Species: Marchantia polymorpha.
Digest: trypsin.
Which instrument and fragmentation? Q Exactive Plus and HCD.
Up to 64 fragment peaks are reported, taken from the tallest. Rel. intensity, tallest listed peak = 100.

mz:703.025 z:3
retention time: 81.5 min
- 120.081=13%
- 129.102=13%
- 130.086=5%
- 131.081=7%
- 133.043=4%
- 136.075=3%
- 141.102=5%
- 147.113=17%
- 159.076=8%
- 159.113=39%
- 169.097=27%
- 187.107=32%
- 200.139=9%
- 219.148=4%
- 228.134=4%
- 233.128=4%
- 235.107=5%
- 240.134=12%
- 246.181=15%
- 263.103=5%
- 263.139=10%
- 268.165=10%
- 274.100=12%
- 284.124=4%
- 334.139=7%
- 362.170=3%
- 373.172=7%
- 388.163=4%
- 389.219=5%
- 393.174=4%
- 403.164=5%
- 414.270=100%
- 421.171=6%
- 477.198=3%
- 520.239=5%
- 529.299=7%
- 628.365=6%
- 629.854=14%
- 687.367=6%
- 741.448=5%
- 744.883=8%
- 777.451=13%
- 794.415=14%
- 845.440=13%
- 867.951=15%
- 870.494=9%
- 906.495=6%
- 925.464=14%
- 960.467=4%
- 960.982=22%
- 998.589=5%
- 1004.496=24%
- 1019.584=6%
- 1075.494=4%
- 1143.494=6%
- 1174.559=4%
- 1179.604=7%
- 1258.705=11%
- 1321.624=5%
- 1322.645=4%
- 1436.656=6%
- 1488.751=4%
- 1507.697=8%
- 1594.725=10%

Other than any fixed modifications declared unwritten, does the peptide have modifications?
None.

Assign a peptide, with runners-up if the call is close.
1. VSADFVDDPYKEIVDPAVK (prob. 99%)

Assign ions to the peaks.
414.270 is y4; 159.113 is y3++; 187.107 is b2; 169.097 is b2-H2O; 1004.496 is y18++; 960.982 is y17++; 147.113 is y1; 246.181 is y2; 867.951 is y15++; 629.854 is y11++; 794.415 is y14++; 925.464 is y16++; 120.081 is immonium F; 129.102 is y1-H2O; 240.134 is b3-H2O; 274.100 is int SAD; 1258.705 is y11; 268.165 is int PAV; 870.494 is y8; 159.076 is int SA; 744.883 is y13++; 529.299 is y5; 131.081 is int SA-CO; 373.172 is b4; 334.139 is int ADF; 421.171 is int SADF; 687.367 is y12++; 628.365 is y6; 263.103 is int DF; 389.219 is int PYK; 130.086 is y1-NH3; 998.589 is y9; 741.448 is y7; 520.239 is b5; 235.107 is int DF-CO; 284.124 is int DPA; 1488.751 is y13; 136.075 is immonium Y; 362.170 is int DFV; 477.198 is int DFVD
Probable second peptide in the scan: NLC[Carbamidomethyl]LEPTSFVVK/2 at m/z 703.87, with 228.134 is b2; 388.163 is b3; 777.451 is y7; 906.495 is y8; 1179.604 is y10